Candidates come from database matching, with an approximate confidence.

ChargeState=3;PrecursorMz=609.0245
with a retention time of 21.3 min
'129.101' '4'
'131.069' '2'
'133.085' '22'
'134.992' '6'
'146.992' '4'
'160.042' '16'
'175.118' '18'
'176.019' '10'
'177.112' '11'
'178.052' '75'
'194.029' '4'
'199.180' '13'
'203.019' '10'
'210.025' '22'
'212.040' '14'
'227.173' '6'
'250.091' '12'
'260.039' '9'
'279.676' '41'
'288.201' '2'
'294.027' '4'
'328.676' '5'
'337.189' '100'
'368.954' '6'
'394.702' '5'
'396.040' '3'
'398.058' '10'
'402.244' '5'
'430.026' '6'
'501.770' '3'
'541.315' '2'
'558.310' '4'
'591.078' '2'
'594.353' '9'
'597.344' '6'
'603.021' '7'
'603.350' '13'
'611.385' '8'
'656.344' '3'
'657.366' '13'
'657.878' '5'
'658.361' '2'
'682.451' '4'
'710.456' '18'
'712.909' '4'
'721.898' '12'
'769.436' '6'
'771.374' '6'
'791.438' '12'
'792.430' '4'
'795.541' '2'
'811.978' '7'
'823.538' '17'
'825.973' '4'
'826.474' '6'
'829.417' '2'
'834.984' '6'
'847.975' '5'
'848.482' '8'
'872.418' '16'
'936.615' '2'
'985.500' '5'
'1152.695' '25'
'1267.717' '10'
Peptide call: LLREVVLLTDDRNLR
Confidence in the match: 0.99
Chemical formula: C79H141N25O24 | Matched intensity: 57% | Bonds covered: 12 of 14 | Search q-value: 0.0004 | Species: Mus musculus | Neutral mass: 1824.052 Da
Ions assigned:
175.118 → y_1
288.201 → y_2
402.244 → y_3
279.676 → y_4^2+
337.189 → y_5^2+
394.702 → y_6^2+
501.770 → y_8^2+
558.310 → y_9^2+
721.898 → y_12^2+
227.173 → b_2
611.385 → b_5
710.456 → b_6
823.538 → b_7
936.615 → b_8
1152.695 → b_10
1267.717 → b_11
769.436 → b_13^2+
825.973 → b_14^2+
541.315 → y_4-17
656.344 → y_5-17
328.676 → y_5-17^2+
771.374 → y_6-17
872.418 → y_7-17
985.500 → y_8-17
791.438 → y_13-17^2+
847.975 → y_14-17^2+
594.353 → b_5-17
199.180 → a_2
795.541 → a_7
603.021 → prec-18^3+
603.350 → prec-17^3+
826.474 → b_14^2+ iso1
848.482 → y_14-17^2+ iso1

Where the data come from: The sample comes from Mus musculus. Experimental condition: material: testis lysate; treatment: immunoprecipitation with anti-SMG6. The protease here was trypsin. Peptides were fragmented with HCD and the spectra were recorded on LTQ Orbitrap Elite.